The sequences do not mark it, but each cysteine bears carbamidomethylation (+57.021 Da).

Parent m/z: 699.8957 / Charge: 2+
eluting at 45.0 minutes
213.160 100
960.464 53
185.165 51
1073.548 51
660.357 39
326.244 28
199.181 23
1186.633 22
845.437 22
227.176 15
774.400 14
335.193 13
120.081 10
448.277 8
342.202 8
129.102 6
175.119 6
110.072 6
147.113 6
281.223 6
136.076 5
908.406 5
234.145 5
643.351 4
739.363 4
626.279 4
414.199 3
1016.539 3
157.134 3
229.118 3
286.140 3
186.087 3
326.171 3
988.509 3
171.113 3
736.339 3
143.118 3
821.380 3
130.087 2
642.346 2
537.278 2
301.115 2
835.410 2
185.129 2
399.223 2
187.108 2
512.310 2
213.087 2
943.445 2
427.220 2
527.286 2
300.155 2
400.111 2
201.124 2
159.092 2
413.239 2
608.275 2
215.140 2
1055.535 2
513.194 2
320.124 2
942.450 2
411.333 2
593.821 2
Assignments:
147.113 → y1
234.145 → y2
335.193 → y3
448.277 → y4
660.357 → y6
774.400 → y7
845.437 → y8
960.464 → y9
1073.548 → y10
537.278 → y10 2+
1186.633 → y11
593.821 → y11 2+
213.160 → b2
326.244 → b3
129.102 → y1-H2O
130.087 → y1-NH3
642.346 → y6-H2O
942.450 → y9-H2O
943.445 → y9-NH3
1055.535 → y10-H2O
185.165 → a2
186.087 → internal AN
199.181 → internal LI-CO
201.124 → internal LD-CO
213.087 → internal PD
215.140 → internal IT
227.176 → internal LI
229.118 → internal LD
300.155 → internal LDA
301.115 → internal DAN
326.171 → internal PDI
342.202 → internal ILD
413.239 → internal ILDA
414.199 → internal LDAN
427.220 → internal PDIT
Putative IDs: {"VLILDANPDITSK": "99%"}
Elemental formula: C62H107N15O21 | Theoretical neutral mass: 1397.7766 Da | Mass error: +0.2 ppm | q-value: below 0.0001 | Species: Cupriavidus necator | Measured neutral mass: 1397.777 Da

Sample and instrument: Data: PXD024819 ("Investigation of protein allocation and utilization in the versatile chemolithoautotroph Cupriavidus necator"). Derived from Cupriavidus necator H16. Recorded for this sample: strain: H16 (DSM 428); genome: GCA_000009285.2; material: whole cells; setting: chemostat steady state; medium: minimal medium, ammonium limitation (fructose carbon source); dilution rate: 0.20 per hour. Proteolysis: trypsin. Mass spectrometer Q Exactive HF, fragmentation HCD.